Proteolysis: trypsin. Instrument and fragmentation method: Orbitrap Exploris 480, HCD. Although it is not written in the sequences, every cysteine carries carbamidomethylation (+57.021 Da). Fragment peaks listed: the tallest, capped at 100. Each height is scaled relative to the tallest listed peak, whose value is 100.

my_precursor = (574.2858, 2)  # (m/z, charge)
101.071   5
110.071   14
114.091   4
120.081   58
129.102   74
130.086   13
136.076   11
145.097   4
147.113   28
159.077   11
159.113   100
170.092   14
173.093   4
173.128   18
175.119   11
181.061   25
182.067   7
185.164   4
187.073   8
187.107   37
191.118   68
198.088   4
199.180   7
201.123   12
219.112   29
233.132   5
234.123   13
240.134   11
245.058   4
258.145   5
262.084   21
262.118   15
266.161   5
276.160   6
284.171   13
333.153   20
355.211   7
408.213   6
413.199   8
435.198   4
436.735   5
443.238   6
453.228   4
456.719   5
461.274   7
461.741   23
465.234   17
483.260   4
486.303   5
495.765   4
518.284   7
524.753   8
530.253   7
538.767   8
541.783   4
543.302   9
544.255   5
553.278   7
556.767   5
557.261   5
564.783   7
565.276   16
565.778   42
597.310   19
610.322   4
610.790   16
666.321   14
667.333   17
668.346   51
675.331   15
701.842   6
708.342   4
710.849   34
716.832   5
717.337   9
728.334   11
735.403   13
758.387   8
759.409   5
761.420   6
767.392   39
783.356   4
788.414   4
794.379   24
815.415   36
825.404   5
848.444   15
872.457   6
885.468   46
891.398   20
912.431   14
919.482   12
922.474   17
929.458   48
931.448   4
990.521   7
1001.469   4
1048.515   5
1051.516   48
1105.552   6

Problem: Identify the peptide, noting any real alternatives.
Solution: AFNFANQAHK [confident, 99%]

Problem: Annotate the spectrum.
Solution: {"Imm-Q": 101.071, "Imm-H": 110.071, "Imm-F": 120.081, "y1-H2O+": 129.102, "y1-NH3+": 130.086, "y1+": 147.113, "a2+": 191.118, "b2+": 219.112, "y2-H2O+": 266.161, "y2+": 284.171, "b3+": 333.153, "y3+": 355.211, "y7++": 408.213, "y8-NH3++": 456.719, "y8++": 465.234, "y9-NH3++": 530.253, "y9++": 538.767, "parent-H2O++": 565.276, "parent-NH3++": 565.778, "y5+": 597.310, "y6+": 668.346, "y7+": 815.415, "y8-NH3+": 912.431, "y8+": 929.458, "b9+": 1001.469}

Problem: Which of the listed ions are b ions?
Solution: b2, b3 and b9.